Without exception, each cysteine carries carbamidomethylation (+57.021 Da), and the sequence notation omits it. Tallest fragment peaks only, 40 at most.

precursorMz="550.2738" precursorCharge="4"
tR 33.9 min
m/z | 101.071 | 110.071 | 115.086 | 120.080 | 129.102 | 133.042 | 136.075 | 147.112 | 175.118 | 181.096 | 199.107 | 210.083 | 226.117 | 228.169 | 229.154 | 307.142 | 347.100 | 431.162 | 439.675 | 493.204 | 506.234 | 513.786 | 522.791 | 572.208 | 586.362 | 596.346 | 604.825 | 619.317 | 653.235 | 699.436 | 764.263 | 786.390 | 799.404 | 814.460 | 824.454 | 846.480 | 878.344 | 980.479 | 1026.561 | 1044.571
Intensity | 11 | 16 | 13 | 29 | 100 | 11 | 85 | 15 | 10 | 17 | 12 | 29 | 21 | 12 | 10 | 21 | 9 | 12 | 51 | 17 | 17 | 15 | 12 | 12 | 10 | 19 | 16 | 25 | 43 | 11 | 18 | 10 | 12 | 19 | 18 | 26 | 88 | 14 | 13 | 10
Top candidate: VKPGDHVIPTYIPQCGECK (90%)
Elemental formula: C96H152N26O29S2
Calculated mass: 2197.0660 Da
Error: +0.0 ppm
Matched intensity: 79%
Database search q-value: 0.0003
Observed mass: 2197.066 Da
Stretches of unproven order: V1-K2, P3-I8, P9-T10, Y11-I12, P13-Q14, G16-E17
Marked peaks: y1-H2O = 129.102 | y7 = 878.344 | Imm-Y = 136.075 | y7 2+ = 439.675 | y5 = 653.235 | y3-NH3 2+ = 210.083 | b8 = 846.480 | internal PGDHVI = 619.317 | y2 = 307.142 | internal PQ = 226.117 | y6-NH3 = 764.263 | internal PT-H2O = 181.096 | y4 = 493.204 | internal PGDHV = 506.234 | Imm-H = 110.071 | y1 = 147.112 | b10-H2O 2+ = 513.786 | b10-H2O = 1026.561 | b10 2+ = 522.791 | b2 = 228.169 | y7-NH3 2+ = 431.162 | internal PQCGE = 572.208 | internal PT = 199.107 | Imm-C(cam) = 133.042 | Imm-Q = 101.071 | b10 = 1044.571 | internal CGE = 347.100

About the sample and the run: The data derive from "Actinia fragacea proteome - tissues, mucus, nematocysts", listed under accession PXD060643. The sample analysed here came from Actinia fragacea. Conditions of this sample: extract: SDT buffer protein extract, trypsin digest. Cleavage enzyme: trypsin. Measurements were performed with Q Exactive HF as the instrument.